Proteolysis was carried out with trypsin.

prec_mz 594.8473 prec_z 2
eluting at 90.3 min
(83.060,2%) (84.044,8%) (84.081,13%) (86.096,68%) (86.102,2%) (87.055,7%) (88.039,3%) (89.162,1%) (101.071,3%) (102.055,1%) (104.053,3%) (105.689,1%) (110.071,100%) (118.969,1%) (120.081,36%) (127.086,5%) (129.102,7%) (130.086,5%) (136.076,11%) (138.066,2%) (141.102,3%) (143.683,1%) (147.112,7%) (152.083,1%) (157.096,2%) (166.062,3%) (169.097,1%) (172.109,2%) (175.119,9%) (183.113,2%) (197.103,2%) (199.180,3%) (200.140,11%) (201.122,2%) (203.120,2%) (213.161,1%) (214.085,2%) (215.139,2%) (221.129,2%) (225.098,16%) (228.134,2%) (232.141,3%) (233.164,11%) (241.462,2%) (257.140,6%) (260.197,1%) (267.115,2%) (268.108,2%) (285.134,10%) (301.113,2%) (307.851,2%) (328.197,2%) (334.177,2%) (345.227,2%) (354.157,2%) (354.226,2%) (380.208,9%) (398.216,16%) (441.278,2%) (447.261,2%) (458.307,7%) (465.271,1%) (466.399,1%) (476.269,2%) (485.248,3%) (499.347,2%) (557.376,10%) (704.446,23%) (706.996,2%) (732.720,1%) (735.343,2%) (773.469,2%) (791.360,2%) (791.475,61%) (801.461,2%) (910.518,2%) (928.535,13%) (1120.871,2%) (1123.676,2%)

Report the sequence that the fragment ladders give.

The precursor sits at m/z 594.8473 with charge 2+, so the neutral mass is 1187.680 Da.

y ions: C-terminus first, starting mass water plus a proton (19.018):
y1 175.119: +156.101 = R
y2 232.141: +57.022 = G
y3 345.227: +113.086 = L/I
y4 458.307: +113.080 = L/I
y5 557.376: +99.069 = V
y6 704.446: +147.070 = F
y7 791.475: +87.029 = S
y8 928.535: +137.060 = H
What is left from the last y ion to MH+: 260.15 = a gap that may be F + L/I (this step gives no order)

The b series is read from the N-terminus and starts from a proton (1.007):
b(n) 398.216: +397.209 = an unresolved gap
b(n) 485.248: +87.032 = S

The steps fix <260.15>HSFVLLGR, where a mass stands for residues that they leave open. L is written for L/I.

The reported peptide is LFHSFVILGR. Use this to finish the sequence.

260.15: LF, 260.152 by calculation
Peptide mass: 1187.682 Da (calculated).

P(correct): 0.99
Interpreted peaks: 110.071 [imm. H] | 86.096 [imm. L/I] | 791.475 [y(7)] | 120.081 [imm. F] | 704.446 [y(6)] | 225.098 [internal HS] | 398.216 [b(3)] | 928.535 [y(8)] | 233.164 [a(2)] | 557.376 [y(5)] | 285.134 [internal FH] | 380.208 [b(3)-H2O] | 175.119 [y(1)] | 458.307 [y(4)] | 257.140 [internal FH-CO] | 485.248 [b(4)] | 232.141 [y(2)] | 328.197 [y(3)-NH3] | 345.227 [y(3)] | 334.177 [internal SFV] | 910.518 [y(8)-H2O] | 773.469 [y(7)-H2O] | 197.103 [internal HS-CO] | 447.261 [internal SFVI] | 441.278 [y(4)-NH3] | 213.161 [internal VI]